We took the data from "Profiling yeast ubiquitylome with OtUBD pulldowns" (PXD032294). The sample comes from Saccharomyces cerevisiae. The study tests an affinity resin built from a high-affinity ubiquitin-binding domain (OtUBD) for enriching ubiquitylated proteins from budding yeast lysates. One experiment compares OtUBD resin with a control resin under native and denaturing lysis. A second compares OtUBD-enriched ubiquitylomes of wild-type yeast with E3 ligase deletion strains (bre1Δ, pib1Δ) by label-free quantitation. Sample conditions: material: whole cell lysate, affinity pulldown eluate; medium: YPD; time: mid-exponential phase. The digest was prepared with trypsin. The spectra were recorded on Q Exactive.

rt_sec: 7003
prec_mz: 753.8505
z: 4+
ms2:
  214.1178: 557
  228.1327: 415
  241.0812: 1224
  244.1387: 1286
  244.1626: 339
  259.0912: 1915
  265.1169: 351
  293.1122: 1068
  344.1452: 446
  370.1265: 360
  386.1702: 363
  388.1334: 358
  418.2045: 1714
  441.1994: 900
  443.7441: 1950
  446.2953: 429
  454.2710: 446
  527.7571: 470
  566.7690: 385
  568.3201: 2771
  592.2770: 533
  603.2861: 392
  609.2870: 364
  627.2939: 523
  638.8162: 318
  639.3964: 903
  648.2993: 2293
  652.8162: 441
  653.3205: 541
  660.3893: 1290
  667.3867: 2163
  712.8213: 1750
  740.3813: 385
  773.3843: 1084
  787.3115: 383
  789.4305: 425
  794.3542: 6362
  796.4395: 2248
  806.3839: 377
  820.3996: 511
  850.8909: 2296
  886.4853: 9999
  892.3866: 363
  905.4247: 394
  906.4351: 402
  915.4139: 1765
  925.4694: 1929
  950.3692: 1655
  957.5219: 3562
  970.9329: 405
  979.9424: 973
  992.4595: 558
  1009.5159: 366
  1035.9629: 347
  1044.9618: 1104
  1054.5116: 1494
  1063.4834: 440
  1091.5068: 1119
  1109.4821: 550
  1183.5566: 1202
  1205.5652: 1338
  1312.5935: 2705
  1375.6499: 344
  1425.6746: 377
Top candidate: SRPLNVEEEEEIYEYSNELRDQDR
Assignment confidence: high, 99%
Modifications: none; Elemental formula: C126H194N36O50; Share of listed intensity explained: 54%; Bonds covered: 14 of 23; Protein's organism: Saccharomyces cerevisiae; Measured neutral mass: 3011.373 Da
Annotation: int(NV) 214.1178, int(LN) 228.1327, int(EE-H2O) 241.0812, b2 244.1387, int(EE) 259.0912, int(YE-CO) 265.1169, int(YE) 293.1122, int(EEE) 388.1334, y3 418.2045, b4 454.2710, b9²⁺ 527.7571, y9²⁺ 566.7690, b5 568.3201, b10²⁺ 592.2770, y10²⁺ 648.2993, b6 667.3867, y11²⁺ 712.8213, y12²⁺ 794.3542, b7 796.4395, y13²⁺ 850.8909, y14²⁺ 915.4139, b8 925.4694, y15-H2O²⁺ 970.9329, y15²⁺ 979.9424, b9 1054.5116, b10 1183.5566, b11 1312.5935, b12 1425.6746